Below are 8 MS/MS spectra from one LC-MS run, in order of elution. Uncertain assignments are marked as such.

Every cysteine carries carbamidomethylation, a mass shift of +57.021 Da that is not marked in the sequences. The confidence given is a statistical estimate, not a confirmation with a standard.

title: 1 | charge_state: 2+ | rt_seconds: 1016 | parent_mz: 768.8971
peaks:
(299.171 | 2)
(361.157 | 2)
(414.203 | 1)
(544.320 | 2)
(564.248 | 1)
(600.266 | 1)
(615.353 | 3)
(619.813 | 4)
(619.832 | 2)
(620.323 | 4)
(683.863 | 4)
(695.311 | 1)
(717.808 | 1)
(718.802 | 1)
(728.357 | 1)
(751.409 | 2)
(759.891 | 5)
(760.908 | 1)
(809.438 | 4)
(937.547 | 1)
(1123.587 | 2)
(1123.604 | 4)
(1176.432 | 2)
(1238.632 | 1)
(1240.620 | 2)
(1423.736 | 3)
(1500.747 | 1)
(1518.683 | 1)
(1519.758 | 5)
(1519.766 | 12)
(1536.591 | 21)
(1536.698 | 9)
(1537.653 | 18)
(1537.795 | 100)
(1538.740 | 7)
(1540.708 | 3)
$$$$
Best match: not identified

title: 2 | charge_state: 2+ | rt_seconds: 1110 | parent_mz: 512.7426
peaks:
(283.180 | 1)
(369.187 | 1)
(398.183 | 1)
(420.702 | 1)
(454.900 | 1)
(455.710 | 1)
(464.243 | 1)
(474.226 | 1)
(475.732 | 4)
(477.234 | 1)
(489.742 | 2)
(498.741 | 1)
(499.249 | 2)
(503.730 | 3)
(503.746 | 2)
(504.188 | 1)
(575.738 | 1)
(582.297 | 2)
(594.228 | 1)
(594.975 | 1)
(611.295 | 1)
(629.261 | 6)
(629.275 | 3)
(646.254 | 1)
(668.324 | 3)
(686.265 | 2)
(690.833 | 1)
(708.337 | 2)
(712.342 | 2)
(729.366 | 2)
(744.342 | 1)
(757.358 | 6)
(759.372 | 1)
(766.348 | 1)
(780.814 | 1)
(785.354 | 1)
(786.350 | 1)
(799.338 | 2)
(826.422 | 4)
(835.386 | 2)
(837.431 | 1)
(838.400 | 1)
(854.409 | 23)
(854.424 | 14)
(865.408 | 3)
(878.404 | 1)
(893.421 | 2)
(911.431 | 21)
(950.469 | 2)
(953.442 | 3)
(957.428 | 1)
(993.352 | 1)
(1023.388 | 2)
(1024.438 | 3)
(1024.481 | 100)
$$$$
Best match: no confident match

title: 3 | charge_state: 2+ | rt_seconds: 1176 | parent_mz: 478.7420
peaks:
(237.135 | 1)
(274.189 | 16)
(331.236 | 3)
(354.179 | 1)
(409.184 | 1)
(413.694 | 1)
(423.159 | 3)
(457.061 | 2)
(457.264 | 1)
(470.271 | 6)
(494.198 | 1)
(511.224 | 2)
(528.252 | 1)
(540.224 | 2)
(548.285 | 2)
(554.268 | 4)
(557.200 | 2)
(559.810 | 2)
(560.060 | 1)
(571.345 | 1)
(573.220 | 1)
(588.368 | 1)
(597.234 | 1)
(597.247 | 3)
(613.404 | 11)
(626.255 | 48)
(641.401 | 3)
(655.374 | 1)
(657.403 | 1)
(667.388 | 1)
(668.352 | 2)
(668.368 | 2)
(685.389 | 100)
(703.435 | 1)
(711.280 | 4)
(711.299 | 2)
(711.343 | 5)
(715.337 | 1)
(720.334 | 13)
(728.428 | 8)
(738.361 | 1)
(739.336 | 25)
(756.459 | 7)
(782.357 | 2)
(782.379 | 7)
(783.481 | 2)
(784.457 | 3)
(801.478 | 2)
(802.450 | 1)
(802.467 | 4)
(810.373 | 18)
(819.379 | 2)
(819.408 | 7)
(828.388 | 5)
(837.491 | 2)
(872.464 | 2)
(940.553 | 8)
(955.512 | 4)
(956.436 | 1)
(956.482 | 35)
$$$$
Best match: not identified

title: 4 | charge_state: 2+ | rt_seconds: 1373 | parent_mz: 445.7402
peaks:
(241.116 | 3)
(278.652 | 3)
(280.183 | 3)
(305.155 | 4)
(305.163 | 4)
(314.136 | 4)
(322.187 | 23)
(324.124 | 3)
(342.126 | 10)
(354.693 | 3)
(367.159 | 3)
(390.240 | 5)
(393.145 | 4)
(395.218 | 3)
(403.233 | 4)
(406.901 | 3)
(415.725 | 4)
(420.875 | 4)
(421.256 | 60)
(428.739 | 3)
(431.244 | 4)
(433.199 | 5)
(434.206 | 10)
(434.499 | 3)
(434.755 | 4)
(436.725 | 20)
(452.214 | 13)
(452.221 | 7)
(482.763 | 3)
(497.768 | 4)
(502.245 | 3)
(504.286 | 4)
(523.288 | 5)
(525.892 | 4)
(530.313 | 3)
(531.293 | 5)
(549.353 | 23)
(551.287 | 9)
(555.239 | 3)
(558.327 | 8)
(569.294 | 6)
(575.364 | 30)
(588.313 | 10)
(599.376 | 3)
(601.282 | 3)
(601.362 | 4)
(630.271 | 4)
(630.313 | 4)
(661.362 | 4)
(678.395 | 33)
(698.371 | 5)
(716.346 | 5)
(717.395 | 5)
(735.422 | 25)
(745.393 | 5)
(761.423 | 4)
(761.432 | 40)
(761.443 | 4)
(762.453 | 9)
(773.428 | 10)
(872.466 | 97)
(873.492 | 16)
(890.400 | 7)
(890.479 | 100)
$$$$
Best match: no confident match

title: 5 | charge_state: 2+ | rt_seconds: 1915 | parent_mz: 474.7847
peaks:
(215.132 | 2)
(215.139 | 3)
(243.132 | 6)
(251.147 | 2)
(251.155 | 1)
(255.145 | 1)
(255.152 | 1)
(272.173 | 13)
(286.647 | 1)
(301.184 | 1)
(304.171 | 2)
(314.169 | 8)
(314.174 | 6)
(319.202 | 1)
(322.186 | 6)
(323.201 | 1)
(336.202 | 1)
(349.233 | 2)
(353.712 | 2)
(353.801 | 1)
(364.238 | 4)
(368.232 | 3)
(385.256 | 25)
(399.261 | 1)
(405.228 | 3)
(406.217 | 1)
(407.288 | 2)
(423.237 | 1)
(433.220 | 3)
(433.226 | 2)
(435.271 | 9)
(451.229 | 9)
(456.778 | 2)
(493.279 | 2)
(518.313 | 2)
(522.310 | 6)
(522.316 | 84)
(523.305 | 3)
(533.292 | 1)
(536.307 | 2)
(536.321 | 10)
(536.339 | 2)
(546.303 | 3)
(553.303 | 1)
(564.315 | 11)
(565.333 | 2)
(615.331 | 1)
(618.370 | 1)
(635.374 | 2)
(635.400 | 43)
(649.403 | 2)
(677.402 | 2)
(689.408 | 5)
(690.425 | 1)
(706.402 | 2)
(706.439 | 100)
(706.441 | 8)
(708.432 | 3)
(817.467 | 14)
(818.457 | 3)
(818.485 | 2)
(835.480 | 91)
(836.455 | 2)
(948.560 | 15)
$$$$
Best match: unknown

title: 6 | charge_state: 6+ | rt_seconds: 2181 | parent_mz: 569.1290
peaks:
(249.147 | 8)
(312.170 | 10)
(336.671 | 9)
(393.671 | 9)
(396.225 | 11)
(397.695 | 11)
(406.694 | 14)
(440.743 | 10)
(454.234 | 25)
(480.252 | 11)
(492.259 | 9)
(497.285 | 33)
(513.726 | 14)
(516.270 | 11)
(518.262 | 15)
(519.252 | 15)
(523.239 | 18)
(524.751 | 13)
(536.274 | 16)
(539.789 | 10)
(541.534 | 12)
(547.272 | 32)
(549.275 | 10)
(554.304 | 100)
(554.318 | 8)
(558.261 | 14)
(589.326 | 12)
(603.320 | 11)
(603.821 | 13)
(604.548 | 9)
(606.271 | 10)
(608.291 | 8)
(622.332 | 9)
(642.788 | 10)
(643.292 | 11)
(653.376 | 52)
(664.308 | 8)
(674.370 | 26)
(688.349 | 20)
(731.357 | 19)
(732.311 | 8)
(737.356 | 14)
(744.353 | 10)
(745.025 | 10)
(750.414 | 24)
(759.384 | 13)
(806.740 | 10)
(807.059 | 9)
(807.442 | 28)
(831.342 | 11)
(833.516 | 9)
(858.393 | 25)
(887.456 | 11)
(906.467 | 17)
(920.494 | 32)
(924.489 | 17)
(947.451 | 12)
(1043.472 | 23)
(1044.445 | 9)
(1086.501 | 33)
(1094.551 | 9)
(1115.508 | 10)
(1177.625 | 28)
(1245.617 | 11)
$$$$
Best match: unidentified

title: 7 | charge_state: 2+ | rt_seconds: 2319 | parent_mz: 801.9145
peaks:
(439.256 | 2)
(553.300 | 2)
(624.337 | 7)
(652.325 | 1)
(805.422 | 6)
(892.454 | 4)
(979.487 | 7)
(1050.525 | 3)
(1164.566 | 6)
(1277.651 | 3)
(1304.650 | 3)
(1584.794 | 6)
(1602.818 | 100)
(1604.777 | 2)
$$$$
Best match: unidentified

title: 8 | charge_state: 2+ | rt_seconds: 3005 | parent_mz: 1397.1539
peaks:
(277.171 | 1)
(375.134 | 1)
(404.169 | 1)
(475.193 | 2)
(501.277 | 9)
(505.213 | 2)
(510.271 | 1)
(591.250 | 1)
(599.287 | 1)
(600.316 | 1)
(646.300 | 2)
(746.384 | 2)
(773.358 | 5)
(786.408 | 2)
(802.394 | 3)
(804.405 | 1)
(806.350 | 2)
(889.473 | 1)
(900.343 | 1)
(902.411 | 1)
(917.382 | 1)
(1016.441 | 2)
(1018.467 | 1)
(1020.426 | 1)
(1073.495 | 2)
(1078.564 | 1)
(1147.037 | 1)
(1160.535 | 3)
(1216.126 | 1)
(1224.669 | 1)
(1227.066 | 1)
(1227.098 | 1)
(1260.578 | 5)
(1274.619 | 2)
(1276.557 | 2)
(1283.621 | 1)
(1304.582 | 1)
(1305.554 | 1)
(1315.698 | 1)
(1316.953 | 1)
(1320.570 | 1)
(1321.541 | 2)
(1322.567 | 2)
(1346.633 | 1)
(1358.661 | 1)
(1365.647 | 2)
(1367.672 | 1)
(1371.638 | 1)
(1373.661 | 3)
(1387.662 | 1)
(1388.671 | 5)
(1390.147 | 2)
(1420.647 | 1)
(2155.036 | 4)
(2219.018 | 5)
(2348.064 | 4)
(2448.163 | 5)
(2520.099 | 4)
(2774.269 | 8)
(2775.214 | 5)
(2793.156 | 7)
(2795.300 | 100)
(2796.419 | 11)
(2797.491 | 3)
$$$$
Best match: no peptide assigned
Several fragments fit a peptide of similar m/z: NMVTGAAQMDGAILVCAATDGPM(ox)PQTR/2 at m/z 1396.65, with y4 501.277, b8 773.358, y9 1018.467, y11 1160.535, b13 1260.578, y12 1320.570, b14 1373.661, y21 2219.018

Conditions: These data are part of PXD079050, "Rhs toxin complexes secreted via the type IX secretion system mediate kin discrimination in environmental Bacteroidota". Organism(s): Chryseobacterium nematophagum. Recorded for this sample: material: culture supernatant (secreted proteins); time: overnight culture; extract: TCA precipitation. Digestion was done with trypsin. Acquisition instrument: timsTOF HT.